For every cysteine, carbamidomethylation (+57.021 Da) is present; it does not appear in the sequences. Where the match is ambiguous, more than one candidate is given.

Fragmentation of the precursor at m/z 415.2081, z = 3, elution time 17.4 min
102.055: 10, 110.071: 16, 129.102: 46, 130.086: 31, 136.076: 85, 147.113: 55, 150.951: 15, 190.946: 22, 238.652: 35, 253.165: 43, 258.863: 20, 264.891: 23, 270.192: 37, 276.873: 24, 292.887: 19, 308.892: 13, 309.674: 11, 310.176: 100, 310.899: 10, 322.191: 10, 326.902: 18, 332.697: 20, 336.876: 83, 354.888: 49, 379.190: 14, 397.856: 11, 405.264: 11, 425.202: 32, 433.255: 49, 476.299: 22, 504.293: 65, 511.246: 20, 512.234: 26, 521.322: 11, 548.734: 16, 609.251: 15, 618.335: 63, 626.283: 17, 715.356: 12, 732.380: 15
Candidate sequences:
- LRYANNSN(deam)YK	confident, 99%
Modified residues: deamidation on N8; Formula: C54H82N16O18; Calculated mass: 1242.5993 Da; Matched intensity: 62%; Cleavages seen: 8 of 9; Measured neutral mass: 1242.602 Da; Residues whose order the peaks leave open: L1-R2
Fragment annotation: 129.102 [y1-H2O] | 130.086 [y1-NH3] | 136.076 [Imm-Y] | 147.113 [y1] | 253.165 [b2-NH3] | 270.192 [b2] | 309.674 [b5²⁺] | 310.176 [y2] | 405.264 [a3] | 425.202 [y3] | 433.255 [b3] | 476.299 [a4] | 504.293 [b4] | 512.234 [y4] | 609.251 [y5-NH3] | 618.335 [b5] | 626.283 [y5] | 715.356 [b6-NH3] | 732.380 [b6]

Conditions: Organism of origin: Homo sapiens. Peptides were generated by digestion with trypsin. Fragmentation | HCD.